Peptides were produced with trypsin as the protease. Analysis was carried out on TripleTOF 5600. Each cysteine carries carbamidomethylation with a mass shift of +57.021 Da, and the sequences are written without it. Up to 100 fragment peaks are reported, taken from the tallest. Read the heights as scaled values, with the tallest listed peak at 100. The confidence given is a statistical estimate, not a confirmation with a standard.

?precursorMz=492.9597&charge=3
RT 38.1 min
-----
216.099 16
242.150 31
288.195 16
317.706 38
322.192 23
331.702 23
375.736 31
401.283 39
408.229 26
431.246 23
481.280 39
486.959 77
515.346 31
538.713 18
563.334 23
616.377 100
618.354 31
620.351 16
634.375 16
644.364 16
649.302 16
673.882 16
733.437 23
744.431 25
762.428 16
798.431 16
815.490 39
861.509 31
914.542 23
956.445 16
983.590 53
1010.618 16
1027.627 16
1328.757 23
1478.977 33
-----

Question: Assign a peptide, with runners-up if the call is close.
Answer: LQAHLVAQTNLLR (0.99)

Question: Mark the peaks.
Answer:
216.10 int TN
242.15 b(2)+
331.70 b(6)++
401.28 y(3)+
431.25 b(8)++
486.96 p-H2O+++
563.33 b(5)+
616.38 y(5)+
618.35 y(11)++
673.88 y(12)-NH3++
733.44 b(7)+
744.43 y(6)+
861.51 b(8)+
914.54 y(8)+
1010.62 y(9)-NH3+
1027.63 y(9)+

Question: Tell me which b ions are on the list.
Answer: b2, b5, b6, b7 and b8.

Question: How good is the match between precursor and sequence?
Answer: Using the theoretical m/z of 492.9597, one obtains an error of 0.0 ppm.

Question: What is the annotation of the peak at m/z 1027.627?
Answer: m/z 1027.627 is identified as y(9)+, representing the last 9 residues (LVAQTNLLR), charge 1+.